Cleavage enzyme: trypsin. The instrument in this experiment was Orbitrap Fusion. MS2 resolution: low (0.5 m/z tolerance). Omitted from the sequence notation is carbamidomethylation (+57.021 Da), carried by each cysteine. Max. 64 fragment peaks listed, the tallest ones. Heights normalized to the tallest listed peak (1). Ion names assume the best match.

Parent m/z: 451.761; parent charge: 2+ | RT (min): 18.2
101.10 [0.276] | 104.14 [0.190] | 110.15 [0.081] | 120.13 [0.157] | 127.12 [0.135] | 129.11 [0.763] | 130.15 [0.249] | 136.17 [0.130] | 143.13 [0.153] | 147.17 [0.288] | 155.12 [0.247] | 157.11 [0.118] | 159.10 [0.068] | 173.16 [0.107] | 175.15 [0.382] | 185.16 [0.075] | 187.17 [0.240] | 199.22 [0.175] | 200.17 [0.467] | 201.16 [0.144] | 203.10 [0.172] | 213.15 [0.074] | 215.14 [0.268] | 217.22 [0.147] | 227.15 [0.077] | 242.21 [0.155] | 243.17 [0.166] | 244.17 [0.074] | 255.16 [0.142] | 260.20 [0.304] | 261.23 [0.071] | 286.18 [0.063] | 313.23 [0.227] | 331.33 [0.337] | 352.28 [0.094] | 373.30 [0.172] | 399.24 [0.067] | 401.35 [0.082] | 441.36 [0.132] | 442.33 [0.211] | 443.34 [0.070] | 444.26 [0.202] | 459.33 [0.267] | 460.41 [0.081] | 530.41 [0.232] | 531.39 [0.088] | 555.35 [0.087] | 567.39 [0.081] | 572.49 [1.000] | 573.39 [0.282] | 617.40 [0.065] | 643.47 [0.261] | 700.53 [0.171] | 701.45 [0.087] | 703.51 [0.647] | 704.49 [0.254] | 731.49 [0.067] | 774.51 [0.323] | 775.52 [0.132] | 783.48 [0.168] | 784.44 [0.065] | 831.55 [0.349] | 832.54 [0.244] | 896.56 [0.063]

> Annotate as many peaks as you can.
101.10 [a2]; 104.14 [imm M]; 129.11 [b2]; 147.17 [y1]; 200.17 [b3]; 242.21 [y2-H2O]; 260.20 [y2]; 313.23 [b4-H2O or y3-H2O]; 331.33 [y3]; 352.28 [y6(2+)]; 442.33 [y4-NH3]; 443.34 [y4-NH3 iso1]; 444.26 [b5]; 459.33 [y4]; 460.41 [y4 iso1]; 555.35 [b6-NH3]; 572.49 [y5]; 573.39 [y5 iso1]; 643.47 [b7]; 703.51 [y6]; 704.49 [y6 iso1]; 774.51 [y7]; 775.52 [y7 iso1]; 831.55 [y8]

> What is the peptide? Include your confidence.
AGAMLQALK (almost certain, 99%)

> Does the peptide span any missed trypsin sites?
It has none.

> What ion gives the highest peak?
At m/z 572.49: y5, corresponding to the last 5 residues (LQALK), charge 1+.